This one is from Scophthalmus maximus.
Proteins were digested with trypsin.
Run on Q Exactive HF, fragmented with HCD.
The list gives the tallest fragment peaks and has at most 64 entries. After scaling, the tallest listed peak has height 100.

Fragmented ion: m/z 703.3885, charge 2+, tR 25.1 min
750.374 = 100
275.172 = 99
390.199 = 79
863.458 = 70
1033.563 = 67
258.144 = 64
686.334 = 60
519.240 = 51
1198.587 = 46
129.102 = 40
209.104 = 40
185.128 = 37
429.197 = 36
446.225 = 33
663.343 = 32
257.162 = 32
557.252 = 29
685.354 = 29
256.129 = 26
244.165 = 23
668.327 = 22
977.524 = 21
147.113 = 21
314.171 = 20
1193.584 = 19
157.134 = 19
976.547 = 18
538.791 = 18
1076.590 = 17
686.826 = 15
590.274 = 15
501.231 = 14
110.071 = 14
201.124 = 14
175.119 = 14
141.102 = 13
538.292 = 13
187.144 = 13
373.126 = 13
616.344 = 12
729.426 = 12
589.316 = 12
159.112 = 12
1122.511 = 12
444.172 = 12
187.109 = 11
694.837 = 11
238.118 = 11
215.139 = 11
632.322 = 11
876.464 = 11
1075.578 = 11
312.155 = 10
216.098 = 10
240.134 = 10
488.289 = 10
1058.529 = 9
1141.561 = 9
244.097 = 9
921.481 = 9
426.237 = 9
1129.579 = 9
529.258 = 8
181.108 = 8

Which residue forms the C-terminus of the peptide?
R, that is, arginine.

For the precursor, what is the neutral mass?
1404.762 Da, where the mass equals 2 times (m/z − 1.00728).

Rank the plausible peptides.
VSSVGLISGSTATAR
Posterior probability: 99%

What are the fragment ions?
175.12 -> y(1) | 663.34 -> y(7) | 750.37 -> y(8) | 863.46 -> y(9) | 976.55 -> y(10) | 1033.56 -> y(11) | 187.11 -> b(2) | 256.13 -> b(3)-H2O | 159.11 -> a(2) | 240.13 -> int ISG-H2O | 258.14 -> int ISG

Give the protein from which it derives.
ferroxidase (f5, A0A8D3AH48), residues 294 to 308 (other genes whose proteins hold it: 2).

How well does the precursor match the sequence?
By calculation the m/z is 703.3859, which means an error of +3.7 ppm.

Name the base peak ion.
m/z 750.374 is labelled y(8), which refers to the last 8 residues (SGSTATAR), charge 1+.